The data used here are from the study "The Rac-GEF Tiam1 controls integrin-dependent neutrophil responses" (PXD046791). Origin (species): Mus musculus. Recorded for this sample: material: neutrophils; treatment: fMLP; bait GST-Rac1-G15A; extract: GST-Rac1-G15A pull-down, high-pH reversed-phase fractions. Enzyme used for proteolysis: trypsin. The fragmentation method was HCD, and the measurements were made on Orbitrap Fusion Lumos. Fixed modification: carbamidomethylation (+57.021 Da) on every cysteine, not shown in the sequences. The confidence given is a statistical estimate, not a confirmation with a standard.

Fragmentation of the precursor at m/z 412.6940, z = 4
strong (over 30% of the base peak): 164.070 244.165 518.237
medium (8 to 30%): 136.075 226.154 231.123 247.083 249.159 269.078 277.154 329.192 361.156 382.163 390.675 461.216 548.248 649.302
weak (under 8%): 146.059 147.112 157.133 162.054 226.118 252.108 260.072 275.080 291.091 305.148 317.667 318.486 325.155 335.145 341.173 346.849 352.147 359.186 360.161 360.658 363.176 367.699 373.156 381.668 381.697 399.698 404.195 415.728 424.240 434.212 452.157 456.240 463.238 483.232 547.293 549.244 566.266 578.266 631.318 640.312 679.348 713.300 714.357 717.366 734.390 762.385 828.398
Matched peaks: 147.112 = y1, 244.165 = y2, 404.195 = y3, 461.216 = y4, 518.237 = y5, 631.318 = y6, 305.148 = b2, 226.154 = y2-H2O, 714.357 = y7-CH4SO, 828.398 = y8-CH4SO, 164.070 = a1, 277.154 = a2, 252.108 = internal HN, 275.080 = internal GGC, 136.075 = imm Y
Putative peptide: [Formyl]-YIADKHNM[Oxidation]LGGCPK 0.60; or YIADK[Formyl]HNM[Oxidation]LGGCPK 0.20
Observed mass: 1646.747 Da